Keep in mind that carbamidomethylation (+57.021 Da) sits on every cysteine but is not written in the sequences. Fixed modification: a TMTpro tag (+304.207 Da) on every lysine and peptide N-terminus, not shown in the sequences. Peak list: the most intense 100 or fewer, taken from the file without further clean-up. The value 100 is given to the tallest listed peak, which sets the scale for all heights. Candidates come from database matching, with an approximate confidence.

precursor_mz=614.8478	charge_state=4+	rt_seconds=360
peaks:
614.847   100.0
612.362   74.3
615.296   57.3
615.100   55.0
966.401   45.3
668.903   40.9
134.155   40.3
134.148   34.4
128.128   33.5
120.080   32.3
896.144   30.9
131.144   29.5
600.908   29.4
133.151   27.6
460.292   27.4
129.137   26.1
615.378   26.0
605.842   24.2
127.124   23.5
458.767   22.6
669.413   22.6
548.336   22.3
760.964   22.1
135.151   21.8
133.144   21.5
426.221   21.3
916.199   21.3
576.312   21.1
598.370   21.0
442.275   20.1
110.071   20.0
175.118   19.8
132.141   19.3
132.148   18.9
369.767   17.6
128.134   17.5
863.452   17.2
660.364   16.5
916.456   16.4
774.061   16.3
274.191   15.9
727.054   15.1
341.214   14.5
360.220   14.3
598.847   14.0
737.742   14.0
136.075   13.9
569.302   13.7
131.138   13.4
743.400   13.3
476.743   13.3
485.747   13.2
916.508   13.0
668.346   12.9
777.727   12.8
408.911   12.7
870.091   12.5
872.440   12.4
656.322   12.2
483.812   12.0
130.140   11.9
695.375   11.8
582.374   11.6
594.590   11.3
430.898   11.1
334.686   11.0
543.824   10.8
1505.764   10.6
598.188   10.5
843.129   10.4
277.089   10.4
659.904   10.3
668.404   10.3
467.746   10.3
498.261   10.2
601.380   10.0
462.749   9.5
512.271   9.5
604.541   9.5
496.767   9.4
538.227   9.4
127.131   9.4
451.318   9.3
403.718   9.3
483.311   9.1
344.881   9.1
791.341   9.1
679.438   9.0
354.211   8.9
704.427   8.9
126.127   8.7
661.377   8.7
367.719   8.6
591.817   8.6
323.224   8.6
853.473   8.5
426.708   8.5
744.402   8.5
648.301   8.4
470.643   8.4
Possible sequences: {"KTQEQLALEM[Oxidation]AELTAR": "secure, 99%"}
Modified residues: oxidation on M10
Monoisotopic mass: 2455.3602 Da
Share of listed intensity explained: 44%
Backbone bonds with an ion: 8 of 15
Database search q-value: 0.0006
Protein: Moesin (MSN, P26038)
Location: 412-427
Precursor neutral mass: 2455.362 Da
Order not shown by the fragments: K1-Q3, E9-M10, A11-A15
Fragment annotation:
- 614.847: p^4
- 612.362: b5^2
- 615.100: p^4 M+1
- 668.903: b6^2
- 134.155: tag reporter
- 134.148: tag reporter
- 128.128: tag reporter
- 131.144: tag reporter
- 133.151: tag reporter
- 129.137: tag reporter
- 127.124: tag reporter
- 548.336: b4^2
- 760.964: b8^2
- 135.151: tag reporter
- 133.144: tag reporter
- 442.275: y4-H2O
- 175.118: y1
- 132.141: tag reporter
- 132.148: tag reporter
- 128.134: tag reporter
- 660.364: y6
- 598.847: p-CH4SO^4
- 131.138: tag reporter
- 743.400: y7-CH4SO
- 872.440: y8-CH4SO
- 483.812: b3^2
- 130.140: tag reporter
- 659.904: b6-H2O^2
- 127.131: tag reporter
- 704.427: b7^2
- 126.127: tag reporter
- 744.402: y7-CH4SO M+1

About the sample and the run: The sample was obtained from Homo sapiens. Sample details: run type: fraction series; material: spinal cord tissue; extract: high-pH reversed-phase peptide fraction; fraction: 86. The proteins were cleaved with trypsin. Precursors were fragmented using HCD; instrument: Orbitrap Astral.